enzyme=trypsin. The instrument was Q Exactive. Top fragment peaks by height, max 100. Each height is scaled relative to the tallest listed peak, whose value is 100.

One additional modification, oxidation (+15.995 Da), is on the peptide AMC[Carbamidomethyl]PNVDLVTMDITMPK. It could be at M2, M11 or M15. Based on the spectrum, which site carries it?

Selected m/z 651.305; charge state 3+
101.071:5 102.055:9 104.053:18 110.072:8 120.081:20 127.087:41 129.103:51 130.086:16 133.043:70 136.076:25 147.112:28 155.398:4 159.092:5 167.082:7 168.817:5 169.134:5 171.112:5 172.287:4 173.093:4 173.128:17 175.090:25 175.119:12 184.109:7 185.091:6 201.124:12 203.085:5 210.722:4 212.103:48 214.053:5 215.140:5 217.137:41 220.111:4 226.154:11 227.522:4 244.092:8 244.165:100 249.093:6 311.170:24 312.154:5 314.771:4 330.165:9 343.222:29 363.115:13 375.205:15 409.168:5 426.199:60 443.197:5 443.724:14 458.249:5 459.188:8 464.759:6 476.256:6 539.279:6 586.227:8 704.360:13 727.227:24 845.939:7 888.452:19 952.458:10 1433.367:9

The peptide is AMC[Carbamidomethyl]PNVDLVTM[Oxidation]DITMPK, with the modification on M11. M11, not M15, is consistent with y(3) at 375.205, y(4) at 476.256 and y(6) at 704.360. Localization to M11 is in line with b(3) at 363.115, y(7) 2+ at 426.199 and y(8) at 952.458; localization to M2 is not.

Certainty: secure
Fragment matches:
ion	m/z
Imm-M	104.053
y(1)-H2O	129.103
y(1)-NH3	130.086
Imm-C(cam)	133.043
y(1)	147.112
a(2)	175.090
b(2)	203.085
y(2)-H2O	226.154
y(2)	244.165
internal-PNV	311.170
internal-DIT-H2O	312.154
internal-DIT	330.165
b(3)	363.115
y(3)	375.205
y(7) 2+	426.199
y(4)-H2O	458.249
y(4)	476.256
internal-PNVDL	539.279
y(6)	704.360
y(8)-CH4SO	888.452
y(8)	952.458